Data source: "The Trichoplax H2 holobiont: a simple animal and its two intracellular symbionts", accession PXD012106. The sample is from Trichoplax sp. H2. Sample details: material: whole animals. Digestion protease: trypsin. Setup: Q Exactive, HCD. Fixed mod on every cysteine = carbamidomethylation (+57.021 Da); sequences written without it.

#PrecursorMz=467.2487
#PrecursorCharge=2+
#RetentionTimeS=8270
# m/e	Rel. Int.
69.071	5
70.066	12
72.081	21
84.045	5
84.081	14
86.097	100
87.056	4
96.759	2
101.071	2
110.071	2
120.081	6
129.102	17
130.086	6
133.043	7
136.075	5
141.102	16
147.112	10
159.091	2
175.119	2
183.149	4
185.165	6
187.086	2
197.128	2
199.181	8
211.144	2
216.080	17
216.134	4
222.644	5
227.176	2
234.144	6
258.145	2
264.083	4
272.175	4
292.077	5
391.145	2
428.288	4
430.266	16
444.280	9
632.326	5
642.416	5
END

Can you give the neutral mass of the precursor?
In daltons, 932.483, from (m/z − 1.00728) × 2.

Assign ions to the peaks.
y1 = 147.112, y4 = 430.266, y5²⁺ = 272.175, y6 = 642.416, b2 = 292.077, b3 = 391.145, y1-H2O = 129.102, y1-NH3 = 130.086, a1 = 133.043, a2 = 264.083, IP-CO internal = 183.149, IP internal = 211.144, imm(P) = 70.066, imm(V) = 72.081, imm(K-NH3) = 84.081, imm(L/I) = 86.097

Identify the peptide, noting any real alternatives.
CMVIPSVK
Probability: 0.90
Next best: nothing close

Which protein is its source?
Thioredoxin domain-containing protein (TRIADDRAFT_49888, B3RP43, Trichoplax adhaerens), residues 182 to 189.

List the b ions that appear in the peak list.
b2 and b3.

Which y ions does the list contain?
y1, y4, y5 and y6.